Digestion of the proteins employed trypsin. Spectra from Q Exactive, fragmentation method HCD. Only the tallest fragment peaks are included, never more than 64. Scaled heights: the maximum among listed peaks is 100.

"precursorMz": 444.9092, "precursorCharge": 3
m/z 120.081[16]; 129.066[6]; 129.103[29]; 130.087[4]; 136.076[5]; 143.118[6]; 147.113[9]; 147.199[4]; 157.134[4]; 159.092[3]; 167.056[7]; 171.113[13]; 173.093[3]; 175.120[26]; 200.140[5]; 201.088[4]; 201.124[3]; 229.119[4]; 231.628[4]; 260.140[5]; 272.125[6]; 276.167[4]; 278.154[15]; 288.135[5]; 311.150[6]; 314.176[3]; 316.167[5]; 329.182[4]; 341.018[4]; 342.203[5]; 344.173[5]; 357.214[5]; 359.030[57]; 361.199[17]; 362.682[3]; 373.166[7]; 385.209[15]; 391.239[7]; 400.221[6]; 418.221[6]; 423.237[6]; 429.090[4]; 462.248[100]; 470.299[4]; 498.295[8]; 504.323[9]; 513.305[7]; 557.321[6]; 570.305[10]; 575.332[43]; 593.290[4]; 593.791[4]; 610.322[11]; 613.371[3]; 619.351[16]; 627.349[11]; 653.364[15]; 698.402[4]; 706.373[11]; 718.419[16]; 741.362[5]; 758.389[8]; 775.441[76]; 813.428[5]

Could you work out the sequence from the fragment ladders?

Since the precursor at m/z 444.9092 has charge 3+, its neutral mass is 1331.706 Da.

We read the y series from the C-terminus, starting from water plus a proton (19.018):
y1 175.120: +156.102 = R
y2 361.199: +186.079 = W
y3 462.248: +101.049 = T
y4 575.332: +113.084 = L/I
y5 706.373: +131.041 = M
The gap from the last y ion to the whole peptide (MH+) is 626.34, which corresponds to an unassigned stretch

b series, N-terminal end first, starting from the mass of a proton (1.007):
b2 200.140: +199.133 = maybe A + K; order not shown
b3 329.182: +129.042 = E
b4 400.221: +71.039 = A
b5 513.305: +113.084 = L/I
b6 627.349: +114.044 = N
b7 758.389: +131.040 = M

Reading, N- to C-terminus: {199.133}EALNMLTWR (unresolved stretches are given as masses). Each L may be isoleucine.

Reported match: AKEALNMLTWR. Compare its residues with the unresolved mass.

AK weighs 199.132, for the gap of 199.133.
Its calculated mass is 1331.702 Da, and the precursor gives 1331.706.

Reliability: 99%
Peak identities:
* 175.12 = y1+
* 361.20 = y2+
* 462.25 = y3+
* 231.63 = y3++
* 575.33 = y4+
* 706.37 = y5+
* 200.14 = b2+
* 329.18 = b3+
* 400.22 = b4+
* 513.31 = b5+
* 627.35 = b6+
* 314.18 = b6++
* 758.39 = b7+
* 344.17 = y2-NH3+
* 557.32 = y4-H2O+
* 610.32 = b6-NH3+
* 741.36 = b7-NH3+
* 159.09 = imm. W